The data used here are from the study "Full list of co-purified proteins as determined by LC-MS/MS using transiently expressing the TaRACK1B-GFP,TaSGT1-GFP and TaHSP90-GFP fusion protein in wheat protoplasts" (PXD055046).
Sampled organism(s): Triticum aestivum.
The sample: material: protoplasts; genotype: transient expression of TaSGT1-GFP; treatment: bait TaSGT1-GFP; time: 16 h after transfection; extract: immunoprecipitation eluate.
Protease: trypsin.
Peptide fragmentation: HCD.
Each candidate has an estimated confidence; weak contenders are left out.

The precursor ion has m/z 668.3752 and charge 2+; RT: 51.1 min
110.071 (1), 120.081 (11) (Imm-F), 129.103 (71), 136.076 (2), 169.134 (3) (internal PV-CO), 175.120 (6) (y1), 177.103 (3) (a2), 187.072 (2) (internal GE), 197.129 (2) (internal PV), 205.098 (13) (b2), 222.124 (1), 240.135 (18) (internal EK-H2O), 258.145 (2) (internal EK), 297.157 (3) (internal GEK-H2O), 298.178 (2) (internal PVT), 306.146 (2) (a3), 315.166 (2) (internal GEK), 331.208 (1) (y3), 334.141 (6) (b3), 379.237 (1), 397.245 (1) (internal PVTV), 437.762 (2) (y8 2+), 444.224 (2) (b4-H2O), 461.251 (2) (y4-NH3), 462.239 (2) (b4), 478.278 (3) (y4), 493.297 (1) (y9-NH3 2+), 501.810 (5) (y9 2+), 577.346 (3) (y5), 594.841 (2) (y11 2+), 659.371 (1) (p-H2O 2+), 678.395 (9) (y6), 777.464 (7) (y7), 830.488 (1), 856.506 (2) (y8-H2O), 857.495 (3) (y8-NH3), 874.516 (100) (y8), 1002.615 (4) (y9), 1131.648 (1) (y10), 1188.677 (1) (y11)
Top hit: FGEKPVTVFGVR (confidence 99%)
Modified residues: none | Molecular formula: C63H98N16O16 | Precursor mass error: +0.9 ppm | Explained intensity: 75% | Bond coverage: 10 of 11 | Termini: one end was not made by the enzyme